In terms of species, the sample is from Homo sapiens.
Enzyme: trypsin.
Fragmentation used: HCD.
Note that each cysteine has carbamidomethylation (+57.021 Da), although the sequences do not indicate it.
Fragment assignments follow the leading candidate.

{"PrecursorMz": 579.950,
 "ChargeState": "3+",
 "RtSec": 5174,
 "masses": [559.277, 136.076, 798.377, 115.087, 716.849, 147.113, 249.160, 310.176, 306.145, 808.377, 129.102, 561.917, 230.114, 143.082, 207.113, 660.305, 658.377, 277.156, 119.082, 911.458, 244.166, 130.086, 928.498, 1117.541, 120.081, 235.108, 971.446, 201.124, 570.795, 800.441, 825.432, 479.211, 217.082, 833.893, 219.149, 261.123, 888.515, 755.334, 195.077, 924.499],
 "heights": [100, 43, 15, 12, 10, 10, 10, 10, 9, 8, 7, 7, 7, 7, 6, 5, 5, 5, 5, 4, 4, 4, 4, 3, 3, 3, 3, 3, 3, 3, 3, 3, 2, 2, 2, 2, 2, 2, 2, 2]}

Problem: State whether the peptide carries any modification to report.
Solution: No modification to report.

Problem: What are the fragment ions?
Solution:
ion	m/z
y1	147.11
y2	310.18
y9	1117.54
y9^2	559.28
y11^2	660.31
y12^2	716.85
y13^2	798.38
y14^2	833.89
b2	143.08
b3	306.15
y1-18	129.10
y1-17	130.09
a2	115.09
int LS	201.12
int AY-28	207.11
int AY	235.11
int YL-28	249.16
int YL	277.16
int YLSD	479.21
immonium Y	136.08

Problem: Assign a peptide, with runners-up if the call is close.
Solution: AAYLSDPRAPPCEYK (high)